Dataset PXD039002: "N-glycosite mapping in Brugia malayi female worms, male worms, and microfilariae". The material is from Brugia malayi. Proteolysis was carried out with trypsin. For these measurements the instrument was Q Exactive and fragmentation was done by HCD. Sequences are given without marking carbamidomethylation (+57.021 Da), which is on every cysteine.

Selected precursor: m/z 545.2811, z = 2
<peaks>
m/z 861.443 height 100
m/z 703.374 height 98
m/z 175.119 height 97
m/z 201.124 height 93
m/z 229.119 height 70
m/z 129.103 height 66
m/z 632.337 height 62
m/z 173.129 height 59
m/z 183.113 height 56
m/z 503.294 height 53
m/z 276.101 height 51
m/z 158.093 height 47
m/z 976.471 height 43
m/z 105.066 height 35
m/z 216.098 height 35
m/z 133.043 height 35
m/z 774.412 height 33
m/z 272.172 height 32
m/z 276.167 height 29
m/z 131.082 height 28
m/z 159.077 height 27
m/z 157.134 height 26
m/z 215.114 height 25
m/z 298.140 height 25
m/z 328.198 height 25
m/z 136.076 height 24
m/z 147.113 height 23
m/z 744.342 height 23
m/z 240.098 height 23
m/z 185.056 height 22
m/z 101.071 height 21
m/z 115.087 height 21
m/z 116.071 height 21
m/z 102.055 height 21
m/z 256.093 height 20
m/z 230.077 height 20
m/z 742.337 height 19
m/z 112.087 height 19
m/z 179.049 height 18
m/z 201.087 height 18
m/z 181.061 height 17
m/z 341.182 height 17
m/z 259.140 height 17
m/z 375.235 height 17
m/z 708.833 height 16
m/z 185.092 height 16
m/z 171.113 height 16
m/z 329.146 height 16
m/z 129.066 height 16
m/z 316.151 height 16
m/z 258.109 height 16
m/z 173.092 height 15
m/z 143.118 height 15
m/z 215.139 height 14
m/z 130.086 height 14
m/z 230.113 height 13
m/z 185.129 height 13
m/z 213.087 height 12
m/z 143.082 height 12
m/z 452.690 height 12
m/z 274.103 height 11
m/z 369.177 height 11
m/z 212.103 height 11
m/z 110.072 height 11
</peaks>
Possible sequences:
1) LDSAAEQVTR (confident)
Modifications: none
Error: +1.3 ppm
Intensity explained: 58%
Bond coverage: 9 of 9
From protein: V-type proton ATPase subunit C (bma-vha-11, A0A0K0IZV8)
Protein positions: 117-126
Organism: Brugia malayi
Measured neutral mass: 1088.548 Da
Order not shown by the fragments: none
What each peak is:
ion	m/z
imm(Q)	101.071
imm(E)	102.055
imm(R-17)	112.087
AA-28 internal	115.087
SA-28 internal	131.082
AA internal	143.082
y1-17	158.093
SA internal	159.077
AE-28 internal	173.092
y1	175.119
AE internal	201.087
a2	201.124
SAA-18 internal	212.103
b2	229.119
SAA internal	230.113
EQ-18 internal	240.098
DSA-18 internal	256.093
EQ internal	258.109
y2-17	259.140
DSA internal	274.103
y2	276.167
b3-18	298.140
b3	316.151
AEQ internal	329.146
b4-18	369.177
y3	375.235
y4	503.294
y5	632.337
y6	703.374
y7	774.412
y8	861.443
y9	976.471